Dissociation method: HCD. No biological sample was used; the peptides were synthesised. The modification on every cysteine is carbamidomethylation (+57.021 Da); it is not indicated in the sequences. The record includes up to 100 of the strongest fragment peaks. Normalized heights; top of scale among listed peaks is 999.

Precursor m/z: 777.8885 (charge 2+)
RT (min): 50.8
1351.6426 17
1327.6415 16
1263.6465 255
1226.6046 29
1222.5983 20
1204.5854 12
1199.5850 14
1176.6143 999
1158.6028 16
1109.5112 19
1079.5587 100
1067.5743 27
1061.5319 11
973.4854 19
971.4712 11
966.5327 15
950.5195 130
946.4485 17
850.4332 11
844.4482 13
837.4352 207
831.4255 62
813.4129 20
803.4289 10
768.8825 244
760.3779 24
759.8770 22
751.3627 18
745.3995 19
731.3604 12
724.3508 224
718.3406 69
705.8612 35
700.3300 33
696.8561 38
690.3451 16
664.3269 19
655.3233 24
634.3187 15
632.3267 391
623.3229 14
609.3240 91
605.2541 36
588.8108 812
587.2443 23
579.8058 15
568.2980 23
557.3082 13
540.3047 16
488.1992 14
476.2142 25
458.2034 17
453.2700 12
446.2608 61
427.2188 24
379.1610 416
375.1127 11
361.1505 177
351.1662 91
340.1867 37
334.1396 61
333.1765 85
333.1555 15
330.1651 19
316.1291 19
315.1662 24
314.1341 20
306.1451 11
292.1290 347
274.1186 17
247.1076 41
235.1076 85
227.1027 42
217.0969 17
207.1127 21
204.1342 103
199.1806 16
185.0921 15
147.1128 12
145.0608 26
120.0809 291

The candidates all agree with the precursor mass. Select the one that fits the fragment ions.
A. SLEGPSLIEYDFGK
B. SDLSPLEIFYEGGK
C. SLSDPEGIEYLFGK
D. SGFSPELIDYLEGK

Candidate D: SGFSPELIDYLEGK. Matched b and y ions stand at 5 for A, 5 for B, 5 for C and 25 for D.

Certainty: 99%
Fragment assignments: 120.0809: F immonium, 145.0608: b2, 147.1128: y1, 185.0921: int. SP, 204.1342: y2, 207.1127: int. FS-CO, 217.0969: int. FS-H2O, 227.1027: int. PE, 235.1076: int. FS, 274.1186: b3-H2O, 292.1290: b3, 314.1341: int. SPE, 315.1662: y3-H2O, 333.1765: y3, 340.1867: int. PEL, 351.1662: a4, 361.1505: b4-H2O, 379.1610: b4, 427.2188: int. SPEL, 446.2608: y4, 453.2700: int. PELI, 458.2034: b5-H2O, 476.2142: b5, 568.2980: int. PELID, 579.8058: y10-H2O 2+, 587.2443: b6-H2O, 588.8108: y10 2+, 605.2541: b6, 609.3240: y5, 623.3229: y11-H2O 2+, 632.3267: y11 2+, 690.3451: a7, 696.8561: y12-H2O 2+, 700.3300: b7-H2O, 705.8612: y12 2+, 718.3406: b7, 724.3508: y6, 731.3604: int. PELIDY, 768.8825: parent-H2O 2+, 803.4289: a8, 813.4129: b8-H2O, 831.4255: b8, 837.4352: y7, 946.4485: b9, 950.5195: y8, 1079.5587: y9, 1109.5112: b10, 1158.6028: y10-H2O, 1176.6143: y10, 1204.5854: b11-H2O, 1222.5983: b11, 1263.6465: y11, 1351.6426: b12